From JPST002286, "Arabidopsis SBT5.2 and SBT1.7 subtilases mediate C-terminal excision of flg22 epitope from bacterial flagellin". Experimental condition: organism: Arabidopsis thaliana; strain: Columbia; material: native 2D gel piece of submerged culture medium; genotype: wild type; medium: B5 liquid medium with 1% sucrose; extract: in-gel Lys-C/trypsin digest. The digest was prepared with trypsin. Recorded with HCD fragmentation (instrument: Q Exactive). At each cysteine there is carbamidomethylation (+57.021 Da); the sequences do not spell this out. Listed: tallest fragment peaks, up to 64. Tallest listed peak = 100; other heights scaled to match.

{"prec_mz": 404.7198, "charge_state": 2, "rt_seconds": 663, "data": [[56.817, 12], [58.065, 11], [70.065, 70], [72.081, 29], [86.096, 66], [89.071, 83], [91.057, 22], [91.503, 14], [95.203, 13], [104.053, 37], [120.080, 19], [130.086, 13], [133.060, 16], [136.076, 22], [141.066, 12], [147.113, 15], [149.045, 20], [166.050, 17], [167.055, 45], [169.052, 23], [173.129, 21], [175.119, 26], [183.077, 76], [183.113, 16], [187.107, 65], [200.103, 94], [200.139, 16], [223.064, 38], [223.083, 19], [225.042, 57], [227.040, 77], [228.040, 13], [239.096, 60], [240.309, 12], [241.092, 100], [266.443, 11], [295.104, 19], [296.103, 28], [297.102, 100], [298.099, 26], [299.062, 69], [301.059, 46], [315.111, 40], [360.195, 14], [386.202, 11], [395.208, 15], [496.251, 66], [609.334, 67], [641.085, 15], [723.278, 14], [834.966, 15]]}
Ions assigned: 200.103 [b2]; 183.077 [b2-17]; 609.334 [y5]; 496.251 [y4]; 86.096 [immonium L/I]; 175.119 [y1]; 136.076 [immonium Y]
Sequences that fit:
- QALYTGR, favoured